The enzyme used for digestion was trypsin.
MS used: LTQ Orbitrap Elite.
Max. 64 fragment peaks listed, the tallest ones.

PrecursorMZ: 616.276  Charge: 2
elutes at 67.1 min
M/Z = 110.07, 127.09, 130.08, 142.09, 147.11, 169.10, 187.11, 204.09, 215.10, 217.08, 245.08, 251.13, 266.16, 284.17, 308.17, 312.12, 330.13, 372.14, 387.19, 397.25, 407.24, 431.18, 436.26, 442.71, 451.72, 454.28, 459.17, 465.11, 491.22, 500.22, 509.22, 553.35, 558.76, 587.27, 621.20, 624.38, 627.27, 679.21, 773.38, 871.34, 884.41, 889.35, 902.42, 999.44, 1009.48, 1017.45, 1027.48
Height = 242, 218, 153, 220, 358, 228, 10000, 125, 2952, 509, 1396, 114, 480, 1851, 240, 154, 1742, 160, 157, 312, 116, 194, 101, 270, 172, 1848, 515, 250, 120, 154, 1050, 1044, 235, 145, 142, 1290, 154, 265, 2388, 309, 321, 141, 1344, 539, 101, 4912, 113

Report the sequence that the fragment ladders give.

The neutral mass calculated from the precursor m/z 616.276 and charge 2+ is 1230.537 Da.

y series | from C-terminus | start H2O + H+ (19.018):
y1 147.11: +128.09 = K
y2 284.17: +137.06 = H
y3 397.25: +113.08 = L/I
y4 454.28: +57.03 = G
y5 553.35: +99.07 = V
y6 624.38: +71.03 = A
y7 773.38: +149.00 = C(+45.99)
y8 902.42: +129.04 = E
y9 1017.45: +115.03 = D
Subtracting the last y ion from MH+: 214.09 = a gap that may be D + V (this step gives no order)

With a proton (1.007) as the starting point, the b ladder from the N-terminus reads:
b2 215.10: +214.09 = a gap that may be D + V (this step gives no order)
b3 330.13: +115.03 = D
b4 459.17: +129.04 = E
b6 679.21: +220.04 = a gap that may be A + C(+45.99) (this step gives no order)

Together the steps give [gap 214.09]DEC(+45.99)AVGLHK, with each open stretch written as its mass. L = Leu or Ile.

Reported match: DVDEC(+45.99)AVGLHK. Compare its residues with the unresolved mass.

- DV: calculated 214.095, observed 214.09
Total: 1230.537 Da calculated, 1230.537 Da from the precursor.

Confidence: 99%
Explained peaks:
ion	m/z
immonium H	110.07
y1	147.11
a2	187.11
b2	215.10
int DE-CO	217.08
int DE	245.08
y2-H2O	266.16
y2	284.17
int GLH	308.17
b3-H2O	312.12
b3	330.13
y7²⁺	387.19
y3	397.25
int VGLH	407.24
a4	431.18
y4-H2O	436.26
y8-H2O²⁺	442.71
y8²⁺	451.72
y4	454.28
b4	459.17
int DEC(+45.99)A	465.11
y9²⁺	509.22
y5	553.35
y10²⁺	558.76
y6	624.38
b6	679.21
y7	773.38
y8-H2O	884.41
y8	902.42
y9-H2O	999.44
y9	1017.45